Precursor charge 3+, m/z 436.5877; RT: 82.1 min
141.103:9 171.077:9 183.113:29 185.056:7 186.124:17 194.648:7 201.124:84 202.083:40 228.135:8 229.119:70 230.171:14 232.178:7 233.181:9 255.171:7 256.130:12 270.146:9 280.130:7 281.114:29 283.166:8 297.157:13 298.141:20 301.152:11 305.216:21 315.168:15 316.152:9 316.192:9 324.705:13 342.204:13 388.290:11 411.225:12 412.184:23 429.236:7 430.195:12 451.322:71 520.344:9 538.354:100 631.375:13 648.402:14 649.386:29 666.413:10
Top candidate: LDLSNVQSK[+304.2071] - confident, 99%
PTMs: a TMTpro tag on K9
Precursor mass error: -0.3 ppm
Explained intensity: 71%
Precursor neutral mass: 1306.741 Da
Assignments:
451.322,y1
538.354,y2
666.413,y3
229.119,b2
342.204,b3
429.236,b4
520.344,y2-H2O
648.402,y3-H2O
649.386,y3-NH3
324.705,y3-H2O^2
411.225,b4-H2O
201.124,a2
202.083,internal SN
228.135,internal VQ
297.157,internal LSN-H2O
298.141,internal DLS-H2O
301.152,internal SNV
315.168,internal LSN
316.152,internal DLS
430.195,internal DLSN
305.216,cleaved tag

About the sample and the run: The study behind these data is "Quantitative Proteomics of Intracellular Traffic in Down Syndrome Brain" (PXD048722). The sample analysed here came from Mus musculus. Sample details: strain: Ts65Dn x B6C3F1 offspring; material: cerebral cortex synaptic fraction; extract: Triton-insoluble synaptic fraction. Digestion protease: trypsin. Recorded on Orbitrap Fusion.